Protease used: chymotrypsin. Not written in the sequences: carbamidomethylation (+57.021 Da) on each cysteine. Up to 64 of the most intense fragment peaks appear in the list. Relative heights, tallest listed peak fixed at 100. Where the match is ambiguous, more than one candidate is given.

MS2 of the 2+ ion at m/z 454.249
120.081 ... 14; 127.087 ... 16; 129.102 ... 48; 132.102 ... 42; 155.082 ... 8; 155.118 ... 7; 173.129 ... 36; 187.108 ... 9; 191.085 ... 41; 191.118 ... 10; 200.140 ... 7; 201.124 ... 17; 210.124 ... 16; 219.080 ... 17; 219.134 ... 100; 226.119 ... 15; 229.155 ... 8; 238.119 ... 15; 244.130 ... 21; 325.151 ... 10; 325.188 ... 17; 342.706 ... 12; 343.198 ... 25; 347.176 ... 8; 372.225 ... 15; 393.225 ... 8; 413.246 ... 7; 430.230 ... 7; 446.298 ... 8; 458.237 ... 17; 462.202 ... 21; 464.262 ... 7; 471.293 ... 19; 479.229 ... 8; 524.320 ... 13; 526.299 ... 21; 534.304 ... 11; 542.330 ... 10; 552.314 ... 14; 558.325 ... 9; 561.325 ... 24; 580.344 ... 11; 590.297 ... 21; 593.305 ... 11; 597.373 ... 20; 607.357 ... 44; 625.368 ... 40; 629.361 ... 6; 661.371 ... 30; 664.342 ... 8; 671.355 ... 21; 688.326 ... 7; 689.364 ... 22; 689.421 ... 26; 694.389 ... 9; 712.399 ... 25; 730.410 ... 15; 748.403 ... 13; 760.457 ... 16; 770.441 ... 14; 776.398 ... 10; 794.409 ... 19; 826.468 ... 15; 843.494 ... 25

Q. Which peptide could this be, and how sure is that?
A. M[Oxidation]AKDKVSL
Probability correct: 99%

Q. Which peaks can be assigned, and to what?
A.
ion	m/z
y1	132.10
y2	219.13
y4	446.30
y5	561.33
y6	689.42
y7	760.46
b2	219.08
b3	347.18
b4	462.20
b5	590.30
b6	689.36
b7	776.40
y2-H2O	201.12
b2-CH4SO	155.08
b5-CH4SO	526.30
b6-CH4SO	625.37
b6-H2O	671.36
b7-CH4SO	712.40
a2	191.09
a6	661.37
a7	748.40
internal DKV	343.20
internal KDK	372.23
internal DKVS	430.23
internal KDKV	471.29

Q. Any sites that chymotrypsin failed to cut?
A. There are none.

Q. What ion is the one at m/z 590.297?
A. The ion observed at m/z 590.297 is b5. It represents the first 5 residues (MAKDK), charge 1+.

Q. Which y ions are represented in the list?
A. y1, y2, y4, y5, y6 and y7.